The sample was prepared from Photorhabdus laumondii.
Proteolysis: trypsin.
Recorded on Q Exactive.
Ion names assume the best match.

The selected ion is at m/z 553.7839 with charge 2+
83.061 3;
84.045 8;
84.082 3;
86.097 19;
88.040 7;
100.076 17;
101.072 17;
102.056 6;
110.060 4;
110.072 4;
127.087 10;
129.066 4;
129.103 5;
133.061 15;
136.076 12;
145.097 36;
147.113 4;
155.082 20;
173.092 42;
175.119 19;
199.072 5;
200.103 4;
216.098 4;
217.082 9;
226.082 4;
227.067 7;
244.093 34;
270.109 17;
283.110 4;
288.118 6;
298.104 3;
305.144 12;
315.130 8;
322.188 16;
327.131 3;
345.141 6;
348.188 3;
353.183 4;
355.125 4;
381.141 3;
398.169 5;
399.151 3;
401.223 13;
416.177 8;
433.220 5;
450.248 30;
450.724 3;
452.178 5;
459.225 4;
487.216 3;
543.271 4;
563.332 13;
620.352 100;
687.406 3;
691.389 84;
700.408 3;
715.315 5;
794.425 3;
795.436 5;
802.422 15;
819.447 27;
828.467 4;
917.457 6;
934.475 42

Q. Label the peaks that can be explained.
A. {"immonium Q-17": 84.045, "immonium L/I": 86.097, "immonium D": 88.040, "immonium Q": 101.072, "int AG": 129.066, "a2": 145.097, "b2-18": 155.082, "b2": 173.092, "y1": 175.119, "int TD-18": 199.072, "int QA": 200.103, "int DQ-28": 216.098, "int TD": 217.082, "int DQ": 244.093, "b3-18": 270.109, "b3": 288.118, "int DQA": 315.130, "y2": 322.188, "int TDQ-18": 327.131, "int TDQ": 345.141, "b4-18": 398.169, "b4-17": 399.151, "b4": 416.177, "y3-17": 433.220, "y3": 450.248, "y8-17(2+)": 459.225, "b5": 487.216, "y4": 563.332, "y5": 620.352, "y6": 691.389, "y7-17": 802.422, "y7": 819.447, "y8-17": 917.457, "y8": 934.475}

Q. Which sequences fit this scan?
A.
* ATDQAGIQFR (very strong)